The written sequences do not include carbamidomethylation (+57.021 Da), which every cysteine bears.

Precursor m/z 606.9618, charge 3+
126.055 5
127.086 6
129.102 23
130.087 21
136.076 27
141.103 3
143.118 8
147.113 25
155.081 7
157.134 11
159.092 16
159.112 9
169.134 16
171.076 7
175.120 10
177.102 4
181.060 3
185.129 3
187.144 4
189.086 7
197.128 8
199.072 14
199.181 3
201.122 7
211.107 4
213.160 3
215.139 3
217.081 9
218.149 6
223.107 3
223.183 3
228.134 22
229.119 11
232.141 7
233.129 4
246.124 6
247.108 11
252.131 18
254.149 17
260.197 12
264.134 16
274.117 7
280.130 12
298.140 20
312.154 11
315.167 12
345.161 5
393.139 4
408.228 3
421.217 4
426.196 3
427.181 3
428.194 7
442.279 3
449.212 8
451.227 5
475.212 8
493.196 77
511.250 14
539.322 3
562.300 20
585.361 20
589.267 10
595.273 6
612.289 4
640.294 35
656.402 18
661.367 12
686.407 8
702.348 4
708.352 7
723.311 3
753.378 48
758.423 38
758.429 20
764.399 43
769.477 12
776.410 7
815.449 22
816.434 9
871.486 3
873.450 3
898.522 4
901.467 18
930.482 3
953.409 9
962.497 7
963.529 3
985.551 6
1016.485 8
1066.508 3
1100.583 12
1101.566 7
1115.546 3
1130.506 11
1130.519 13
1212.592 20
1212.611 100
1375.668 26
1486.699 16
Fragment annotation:
147.113 y1+
260.197 y2+
764.399 y6+
901.467 y7+
451.227 y7++
1016.485 y8+
1115.546 y9+
1212.611 y10+
1375.668 y11+
217.081 b2+
129.102 y1-H2O+
130.087 y1-NH3+
1486.699 y12-NH3+
199.072 b2-H2O+
298.140 b3-H2O+
426.196 b4-H2O+
427.181 b4-NH3+
589.267 b5-H2O+
189.086 a2+
312.154 int PVD
315.167 int SVQ
449.212 int PVDH
136.076 imm(Y)
Top hit: ESVQYPVDHPEMFLK
Assignment confidence: 0.99
Could also be: none
Elemental formula: C83H123N19O25S
Calculated monoisotopic mass: 1817.8658 Da
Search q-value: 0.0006
From protein: Cell division control protein 48 (BJF96_g9658, A0A2J8CQ02)
Protein positions: 507-521

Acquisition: The material is from Verticillium dahliae JR2. Conditions of this sample: strain: JR2; material: mycelium; medium: simulated xylem medium; time: 2 days; extract: GFP pull-down eluate. Proteolytic enzyme: trypsin. Instrument = Q Exactive HF. Fragments with a clear isotope pattern were recalculated as singly charged ions.